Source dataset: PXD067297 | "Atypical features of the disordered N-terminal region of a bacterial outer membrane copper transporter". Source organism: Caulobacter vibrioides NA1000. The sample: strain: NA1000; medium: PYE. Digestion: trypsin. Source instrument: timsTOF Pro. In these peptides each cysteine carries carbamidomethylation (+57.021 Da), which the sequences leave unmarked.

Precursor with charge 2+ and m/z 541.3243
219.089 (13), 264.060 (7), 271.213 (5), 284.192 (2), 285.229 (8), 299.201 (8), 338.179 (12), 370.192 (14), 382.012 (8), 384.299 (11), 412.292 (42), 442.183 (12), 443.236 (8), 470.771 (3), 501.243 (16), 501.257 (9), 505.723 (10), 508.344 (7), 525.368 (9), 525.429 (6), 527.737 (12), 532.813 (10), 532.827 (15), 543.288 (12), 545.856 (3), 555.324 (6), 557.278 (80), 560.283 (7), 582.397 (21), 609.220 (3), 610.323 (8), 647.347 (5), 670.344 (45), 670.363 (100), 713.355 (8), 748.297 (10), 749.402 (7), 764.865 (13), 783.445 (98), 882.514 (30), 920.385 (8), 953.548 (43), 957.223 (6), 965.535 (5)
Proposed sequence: KAVILGGGPNR - 0.99
Modified residues: none | Elemental formula: C47H84N16O13 | Mass error: -5.8 ppm | Share of listed intensity explained: 60% | Bonds covered: 7 of 10 | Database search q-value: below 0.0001 | From protein: Carbamoyl phosphate synthase large chain (carB, Q9A4D6) | Precursor neutral mass: 1080.634 Da | Order taken from the database: G8-R11
Assigned peaks: y4 at 443.236; y6 at 557.278; y7 at 670.363; y8 at 783.445; y9 at 882.514; y10 at 953.548; b4 at 412.292; b6 at 582.397; b5-NH3 at 508.344; a3 at 271.213; a4 at 384.299; precursor-NH3(2+) at 532.813